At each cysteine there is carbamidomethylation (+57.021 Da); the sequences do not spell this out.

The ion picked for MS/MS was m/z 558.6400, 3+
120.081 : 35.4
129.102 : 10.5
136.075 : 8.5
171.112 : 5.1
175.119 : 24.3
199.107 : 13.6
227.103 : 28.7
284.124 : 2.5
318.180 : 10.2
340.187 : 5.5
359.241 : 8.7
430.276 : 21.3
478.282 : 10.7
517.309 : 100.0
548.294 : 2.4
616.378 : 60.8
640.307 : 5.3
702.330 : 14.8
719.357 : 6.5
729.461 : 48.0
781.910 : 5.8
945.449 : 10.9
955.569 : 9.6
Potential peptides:
1) IGFMVGNPELVSALAR (0.99)
Modifications: none; Elemental formula: C75H124N20O21S; Monoisotopic mass: 1672.8971 Da; Precursor error: +0.7 ppm; Share of listed intensity explained: 91%; Measured neutral mass: 1672.898 Da
Peak labels: immonium F at 120.081, b2 at 171.112, y1 at 175.119, int. PE-CO at 199.107, int. PE at 227.103, b3 at 318.180, int. PEL at 340.187, y3 at 359.241, y4 at 430.276, y9++ at 478.282, y5 at 517.309, b5 at 548.294, y6 at 616.378, b7-NH3 at 702.330, b7 at 719.357, y7 at 729.461, b9 at 945.449

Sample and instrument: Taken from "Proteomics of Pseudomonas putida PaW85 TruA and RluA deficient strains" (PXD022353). In terms of species, the sample is from Pseudomonas putida KT2440. Sample conditions: strain: PaW85 (KT2440 isogenic); material: whole cells; genotype: truA deletion; medium: M9 glucose + casamino acids; time: mid-log phase. Proteins were cut into peptides with trypsin. Analysis was carried out on LTQ Orbitrap XL.